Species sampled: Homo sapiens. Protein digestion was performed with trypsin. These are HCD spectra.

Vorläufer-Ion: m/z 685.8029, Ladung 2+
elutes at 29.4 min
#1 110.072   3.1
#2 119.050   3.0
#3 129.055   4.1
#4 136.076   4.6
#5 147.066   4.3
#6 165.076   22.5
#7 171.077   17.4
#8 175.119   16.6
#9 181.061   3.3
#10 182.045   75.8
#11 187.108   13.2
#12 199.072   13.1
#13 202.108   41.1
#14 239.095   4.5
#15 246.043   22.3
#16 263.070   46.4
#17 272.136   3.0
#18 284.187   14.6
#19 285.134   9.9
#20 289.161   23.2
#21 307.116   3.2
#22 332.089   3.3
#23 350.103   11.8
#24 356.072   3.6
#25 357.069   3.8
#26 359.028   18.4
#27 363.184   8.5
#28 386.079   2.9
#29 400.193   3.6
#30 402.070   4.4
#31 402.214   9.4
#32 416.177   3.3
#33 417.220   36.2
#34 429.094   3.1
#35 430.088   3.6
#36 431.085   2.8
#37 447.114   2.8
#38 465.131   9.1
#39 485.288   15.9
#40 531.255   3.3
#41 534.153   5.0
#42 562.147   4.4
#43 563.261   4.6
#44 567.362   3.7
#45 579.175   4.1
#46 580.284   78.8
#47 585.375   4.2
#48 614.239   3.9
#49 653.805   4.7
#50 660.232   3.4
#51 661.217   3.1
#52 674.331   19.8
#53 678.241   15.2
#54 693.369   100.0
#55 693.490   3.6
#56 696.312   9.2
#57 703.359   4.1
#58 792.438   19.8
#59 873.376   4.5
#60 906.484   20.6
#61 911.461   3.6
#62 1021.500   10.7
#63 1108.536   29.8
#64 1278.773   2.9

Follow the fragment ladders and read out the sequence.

Since the precursor at m/z 685.8029 has charge 2+, its neutral mass is 1369.591 Da.

Here is the y series, read from the C-terminus and starting from water plus a proton (19.018):
y1 175.119: +156.101 = R
y2 289.161: +114.042 = N
y3 417.220: +128.059 = Q
y4 580.284: +163.064 = Y
y5 693.369: +113.085 = L/I
y6 792.438: +99.069 = V
y7 906.484: +114.046 = N
y8 1021.500: +115.016 = D
y9 1108.536: +87.036 = S
From the final y ion to the whole peptide (MH+): 262.06 = maybe D + M(+15.99), or M + M; order not shown

b series | from N-terminus | start H+ (1.007):
b2 263.070: +262.063 = maybe D + M(+15.99), or M + M; order not shown
b3 350.103: +87.033 = S
b4 465.131: +115.028 = D
b5 579.175: +114.044 = N
b6 678.241: +99.066 = V

From these steps alone: <262.063>SDNVLYQNR. Mass does not tell L from I, so L stands for either.

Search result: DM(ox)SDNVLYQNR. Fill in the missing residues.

- DM(ox): calculated 262.062, observed 262.063
Its calculated mass is 1369.593 Da, and the precursor gives 1369.591.

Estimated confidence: 0.99
What each peak is: 136.076 is immonium Y | 175.119 is y1 | 199.072 is b2-64 | 263.070 is b2 | 272.136 is y2-17 | 289.161 is y2 | 332.089 is b3-18 | 350.103 is b3 | 400.193 is y3-17 | 416.177 is internal SDNV | 417.220 is y3 | 447.114 is b4-18 | 465.131 is b4 | 562.147 is b5-17 | 563.261 is y4-17 | 579.175 is b5 | 580.284 is y4 | 614.239 is b6-64 | 653.805 is precursor-64(2+) | 660.232 is b6-18 | 661.217 is b6-17 | 678.241 is b6 | 693.369 is y5 | 792.438 is y6 | 906.484 is y7 | 1021.500 is y8 | 1108.536 is y9